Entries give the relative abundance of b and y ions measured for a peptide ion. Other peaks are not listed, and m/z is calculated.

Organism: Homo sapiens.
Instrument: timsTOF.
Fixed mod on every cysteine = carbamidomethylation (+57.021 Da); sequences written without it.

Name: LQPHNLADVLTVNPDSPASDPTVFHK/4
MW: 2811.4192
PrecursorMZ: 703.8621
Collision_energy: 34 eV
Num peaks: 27
242.150 80 b2
431.240 100 y3
445.230 64 b8^2+
530.309 67 y4
549.783 76 y10^2+
551.306 51 b10^2+
593.299 69 y11^2+
631.356 59 y5
650.812 83 y12^2+
699.338 54 y13^2+
703.389 74 b6
728.409 57 y6
756.360 36 y14^2+
774.426 35 b7
805.894 49 y15^2+
856.418 88 y16^2+
889.453 49 b8
906.468 21 b17^2+
930.468 40 y8
985.503 65 b19^2+
988.521 46 b9
1020.008 70 y19^2+
1098.558 38 y10
1101.605 30 b10
1185.590 20 y11
1397.670 33 y13
1415.764 29 b13

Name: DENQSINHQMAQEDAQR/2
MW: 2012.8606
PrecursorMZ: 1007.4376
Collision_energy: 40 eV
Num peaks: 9
374.215 41 y3
489.242 72 y4
746.343 100 y6
938.396 86 b8
948.420 33 y8
1066.455 100 b9
1076.479 66 y9
1268.532 57 b11
1327.581 50 y11

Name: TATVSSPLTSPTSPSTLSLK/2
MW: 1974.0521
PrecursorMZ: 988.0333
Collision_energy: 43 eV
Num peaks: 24
260.197 25 y2
274.140 29 b3
347.229 40 y3
373.208 48 b4
460.240 19 b5
460.313 26 y4
547.272 100 b6
561.361 19 y5
644.325 28 b7
648.393 21 y6
745.445 50 y7
757.409 51 b8
832.477 25 y8
858.457 19 b9
945.489 19 b10
1030.578 24 y10
1117.610 44 y11
1143.589 22 b12
1218.658 19 y12
1230.621 38 b13
1331.742 23 y13
1428.794 11 y14
1515.754 19 b16
1602.859 13 y16

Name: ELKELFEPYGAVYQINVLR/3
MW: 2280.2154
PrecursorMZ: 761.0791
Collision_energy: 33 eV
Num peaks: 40
288.203 14 y2
387.271 12 y3
445.237 12 b7^2+
453.264 32 y7^2+
493.763 11 b8^2+
500.271 10 b4
501.314 16 y4
502.798 16 y8^2+
538.317 11 y9^2+
575.295 28 b9^2+
603.806 20 b10^2+
613.356 12 b5
614.398 34 y5
639.324 54 b11^2+
648.359 11 y11^2+
688.858 10 b12^2+
696.885 31 y12^2+
742.457 50 y6
760.424 14 b6
761.407 13 y13^2+
770.390 24 b13^2+
834.419 6 b14^2+
834.941 18 y14^2+
889.467 9 b7
890.961 14 b15^2+
891.483 9 y15^2+
905.520 100 y7
947.983 9 b16^2+
997.517 14 b17^2+
1004.589 12 y8
1054.059 10 b18^2+
1075.626 16 y9
1076.594 4 y18^2+
1132.647 14 y10
1149.583 7 b9
1206.604 4 b10
1277.641 7 b11
1295.711 6 y11
1376.710 8 b12
1392.763 7 y12

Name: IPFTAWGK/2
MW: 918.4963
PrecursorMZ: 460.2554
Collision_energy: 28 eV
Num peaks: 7
211.144 36 b2
390.214 46 y3
459.260 12 b4
461.251 46 y4
562.298 100 y5
709.367 99 y6
806.420 83 y7